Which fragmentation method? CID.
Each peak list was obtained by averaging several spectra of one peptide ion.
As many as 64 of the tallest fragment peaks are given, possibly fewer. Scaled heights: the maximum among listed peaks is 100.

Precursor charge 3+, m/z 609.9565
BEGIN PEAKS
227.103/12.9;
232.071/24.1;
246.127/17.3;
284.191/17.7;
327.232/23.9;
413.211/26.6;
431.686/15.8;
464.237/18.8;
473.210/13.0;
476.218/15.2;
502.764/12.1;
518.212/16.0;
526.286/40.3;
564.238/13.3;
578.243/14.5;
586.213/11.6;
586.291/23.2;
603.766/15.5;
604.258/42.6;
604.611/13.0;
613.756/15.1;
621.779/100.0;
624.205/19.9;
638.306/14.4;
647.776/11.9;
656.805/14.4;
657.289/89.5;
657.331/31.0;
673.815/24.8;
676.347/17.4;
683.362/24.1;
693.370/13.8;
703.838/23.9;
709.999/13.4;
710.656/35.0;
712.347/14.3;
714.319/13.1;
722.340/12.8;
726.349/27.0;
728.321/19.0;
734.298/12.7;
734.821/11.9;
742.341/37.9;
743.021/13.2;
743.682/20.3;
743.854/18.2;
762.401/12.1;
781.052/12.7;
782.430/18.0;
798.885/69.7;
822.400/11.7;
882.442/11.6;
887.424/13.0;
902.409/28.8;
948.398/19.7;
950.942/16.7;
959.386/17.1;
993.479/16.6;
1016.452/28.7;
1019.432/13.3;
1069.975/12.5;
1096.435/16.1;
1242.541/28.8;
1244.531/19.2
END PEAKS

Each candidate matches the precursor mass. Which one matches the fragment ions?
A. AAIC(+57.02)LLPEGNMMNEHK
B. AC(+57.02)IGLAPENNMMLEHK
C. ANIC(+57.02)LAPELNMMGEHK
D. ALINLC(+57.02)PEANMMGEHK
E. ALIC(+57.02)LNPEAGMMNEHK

B, that is, AC(+57.02)IGLAPENNMMLEHK.

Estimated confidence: high
Fragment assignments: 227.103 [int PE], 232.071 [b2], 284.191 [int IGL], 413.211 [y3], 526.286 [y4], 564.238 [y9-H2O(2+)], 586.213 [int PENNM], 586.291 [b6], 621.779 [y10(2+)], 657.289 [y11(2+)], 657.331 [y5], 742.341 [y13(2+)], 798.885 [y14(2+)], 902.409 [y7], 1016.452 [y8], 1242.541 [y10]